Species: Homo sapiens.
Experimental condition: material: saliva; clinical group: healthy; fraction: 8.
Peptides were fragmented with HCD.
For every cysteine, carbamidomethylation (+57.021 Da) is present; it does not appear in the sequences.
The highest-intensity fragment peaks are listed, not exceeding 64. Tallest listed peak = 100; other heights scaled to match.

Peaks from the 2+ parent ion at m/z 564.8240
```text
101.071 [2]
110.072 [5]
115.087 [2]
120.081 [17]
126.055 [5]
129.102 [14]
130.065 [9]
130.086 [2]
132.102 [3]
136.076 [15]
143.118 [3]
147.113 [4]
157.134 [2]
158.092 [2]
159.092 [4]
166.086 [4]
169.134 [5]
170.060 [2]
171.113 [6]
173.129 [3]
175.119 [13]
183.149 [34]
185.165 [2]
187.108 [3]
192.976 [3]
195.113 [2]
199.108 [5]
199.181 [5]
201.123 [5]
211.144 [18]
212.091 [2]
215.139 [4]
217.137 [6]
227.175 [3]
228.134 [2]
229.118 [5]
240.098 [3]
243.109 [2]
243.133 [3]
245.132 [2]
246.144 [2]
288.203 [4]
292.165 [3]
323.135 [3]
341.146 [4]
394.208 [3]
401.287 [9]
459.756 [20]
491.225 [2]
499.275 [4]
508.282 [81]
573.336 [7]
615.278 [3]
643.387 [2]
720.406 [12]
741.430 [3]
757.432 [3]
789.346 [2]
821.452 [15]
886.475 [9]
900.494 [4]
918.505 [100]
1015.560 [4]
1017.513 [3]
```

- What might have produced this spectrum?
  LPPTFGDLLR
ID confidence: 0.99

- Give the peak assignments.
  [(120.081, "Imm-F"), (158.092, "y1-NH3"), (171.113, "internal-PT-CO"), (175.119, "y1"), (183.149, "a2"), (195.113, "internal-PP"), (199.108, "internal-PT"), (199.181, "internal-LL-CO"), (201.123, "internal-DL-CO"), (211.144, "b2"), (227.175, "internal-LL"), (229.118, "internal-DL"), (288.203, "y2"), (401.287, "y3"), (459.756, "y8²⁺"), (499.275, "y9-H2O²⁺"), (508.282, "y9²⁺"), (573.336, "y5"), (615.278, "internal-PPTFGD"), (720.406, "y6"), (821.452, "y7"), (900.494, "y8-H2O"), (918.505, "y8"), (1015.560, "y9")]

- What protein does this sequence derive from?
  Cocaine esterase (CES2, O00748), residues 381 to 390.

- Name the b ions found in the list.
  b2.